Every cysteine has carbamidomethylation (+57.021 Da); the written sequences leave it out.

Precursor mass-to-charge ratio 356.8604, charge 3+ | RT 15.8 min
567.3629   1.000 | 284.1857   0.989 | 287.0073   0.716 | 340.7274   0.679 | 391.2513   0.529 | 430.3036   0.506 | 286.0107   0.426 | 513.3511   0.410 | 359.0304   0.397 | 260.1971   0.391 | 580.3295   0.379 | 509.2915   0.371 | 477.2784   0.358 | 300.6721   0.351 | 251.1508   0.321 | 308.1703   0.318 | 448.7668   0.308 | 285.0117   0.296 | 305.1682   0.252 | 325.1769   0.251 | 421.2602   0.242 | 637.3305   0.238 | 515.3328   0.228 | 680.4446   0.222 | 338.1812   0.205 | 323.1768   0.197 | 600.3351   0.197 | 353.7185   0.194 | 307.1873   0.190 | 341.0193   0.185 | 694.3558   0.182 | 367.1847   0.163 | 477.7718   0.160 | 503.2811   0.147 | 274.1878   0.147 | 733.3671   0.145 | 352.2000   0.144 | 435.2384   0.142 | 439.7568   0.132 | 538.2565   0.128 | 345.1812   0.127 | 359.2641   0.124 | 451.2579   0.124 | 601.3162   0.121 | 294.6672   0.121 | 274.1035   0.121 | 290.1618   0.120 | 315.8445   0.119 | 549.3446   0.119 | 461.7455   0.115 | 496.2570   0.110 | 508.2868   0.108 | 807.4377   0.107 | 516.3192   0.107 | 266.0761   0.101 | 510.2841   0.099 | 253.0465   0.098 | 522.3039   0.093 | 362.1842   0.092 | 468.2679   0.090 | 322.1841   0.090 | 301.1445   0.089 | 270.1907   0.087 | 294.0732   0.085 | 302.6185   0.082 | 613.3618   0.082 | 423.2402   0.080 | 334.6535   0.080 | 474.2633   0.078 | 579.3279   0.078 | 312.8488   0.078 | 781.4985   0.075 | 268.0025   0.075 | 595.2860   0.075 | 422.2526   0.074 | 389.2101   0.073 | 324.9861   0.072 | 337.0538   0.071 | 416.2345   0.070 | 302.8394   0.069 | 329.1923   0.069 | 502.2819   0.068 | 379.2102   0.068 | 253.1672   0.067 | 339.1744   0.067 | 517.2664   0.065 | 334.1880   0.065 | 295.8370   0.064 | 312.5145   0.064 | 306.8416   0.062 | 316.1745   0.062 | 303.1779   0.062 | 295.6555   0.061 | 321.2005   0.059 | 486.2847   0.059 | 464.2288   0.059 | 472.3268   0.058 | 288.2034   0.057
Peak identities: y2 +IK at 260.1971 | y3 +V at 359.2641 | y4 +A at 430.3036 | y5 +H at 567.3629 | y5 2+ at 284.1857 | y6 +I at 680.4446 | y6 2+ at 340.7274 | y7 +T at 781.4985 | y7 2+ at 391.2513 | y8 2+ +D at 448.7668 | y9 2+ +G at 477.2784 | y8-H2O 2+ at 439.7568 | y9-H2O 2+ at 468.2679 | internal GDT at 274.1035 | internal HAV at 308.1703 | internal TIH-H2O at 334.1880 | internal TIH at 352.2000 | internal IHAV at 421.2602
Putative IDs:
1) DGDTIHAVIK: 99%
Modified residues: none
Monoisotopic mass: 1067.5611 Da
Explained intensity: 35%
Bonds covered: 8 of 9
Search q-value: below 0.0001
Source protein: Polyketide synthase type I (MXAN_3621, Q1D6B5)
Position in protein: 297-306
Residues the ladder does not order: I9-K10

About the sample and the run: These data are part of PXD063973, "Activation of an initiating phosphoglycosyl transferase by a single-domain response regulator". Sample: Myxococcus xanthus DK 1622. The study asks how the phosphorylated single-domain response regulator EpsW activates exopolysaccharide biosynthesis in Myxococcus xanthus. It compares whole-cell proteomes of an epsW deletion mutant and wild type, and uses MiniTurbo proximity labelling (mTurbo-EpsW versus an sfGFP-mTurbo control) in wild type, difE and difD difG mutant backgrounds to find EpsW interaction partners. The sample: strain: DK1622 background; material: cells. Proteins were proteolysed with trypsin. Spectra from Orbitrap Exploris 480, fragmentation method HCD.